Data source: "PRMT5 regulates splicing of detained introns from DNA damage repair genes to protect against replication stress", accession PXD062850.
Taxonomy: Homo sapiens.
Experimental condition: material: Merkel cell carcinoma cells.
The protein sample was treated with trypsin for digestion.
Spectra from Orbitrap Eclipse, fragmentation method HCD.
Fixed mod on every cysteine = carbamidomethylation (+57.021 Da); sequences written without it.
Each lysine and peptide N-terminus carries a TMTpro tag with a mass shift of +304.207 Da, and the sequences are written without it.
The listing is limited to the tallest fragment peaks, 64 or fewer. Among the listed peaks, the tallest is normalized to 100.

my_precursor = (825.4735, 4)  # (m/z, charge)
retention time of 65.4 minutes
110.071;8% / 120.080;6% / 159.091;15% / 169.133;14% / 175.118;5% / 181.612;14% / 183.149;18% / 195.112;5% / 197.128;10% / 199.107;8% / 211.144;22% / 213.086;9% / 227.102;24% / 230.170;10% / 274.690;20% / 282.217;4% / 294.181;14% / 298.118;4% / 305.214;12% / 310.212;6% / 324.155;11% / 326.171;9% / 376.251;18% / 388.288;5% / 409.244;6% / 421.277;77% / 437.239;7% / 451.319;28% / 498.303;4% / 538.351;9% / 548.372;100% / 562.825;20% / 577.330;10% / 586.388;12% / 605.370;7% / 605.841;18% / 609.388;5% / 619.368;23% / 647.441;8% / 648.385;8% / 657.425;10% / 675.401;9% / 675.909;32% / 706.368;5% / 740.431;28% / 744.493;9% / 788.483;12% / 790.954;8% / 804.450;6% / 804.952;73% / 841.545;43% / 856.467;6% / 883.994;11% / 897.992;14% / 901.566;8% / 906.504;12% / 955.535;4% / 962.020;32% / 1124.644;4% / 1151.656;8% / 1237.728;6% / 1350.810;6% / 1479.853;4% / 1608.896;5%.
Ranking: {"EKEELIEEWQPEPLVPPVPK": "99%"}
Formula: C135[13C]21H247N27[15N]6O43 | Theoretical neutral mass: 3297.8682 Da | Mass error: -1.0 ppm | Precursor neutral mass: 3297.865 Da
Peak assignments: Imm-W (159.091); int VP-CO (169.133); int PL-CO (183.149); int PP (195.112); int VP (197.128); int PE-CO (199.107); int PL (211.144); int PE (227.102); y(2)^2 (274.690); int VPP (294.181); tag ion (305.214); int PLV (310.212); int PEP (324.155); y(5)^2 (421.277); int PEPL (437.239); y(1) (451.319); b(3)^2 (498.303); y(2) (548.372); b(4)^2 (562.825); b(5)^2 (619.368); y(3) (647.441); b(6)^2 (675.909); b(7)^2 (740.431); y(4) (744.493); b(8)^2 (804.952); y(5) (841.545); b(9)^2 (897.992); b(10)^2 (962.020); b(4) (1124.644); b(5) (1237.728); b(6) (1350.810); b(7) (1479.853); b(8) (1608.896)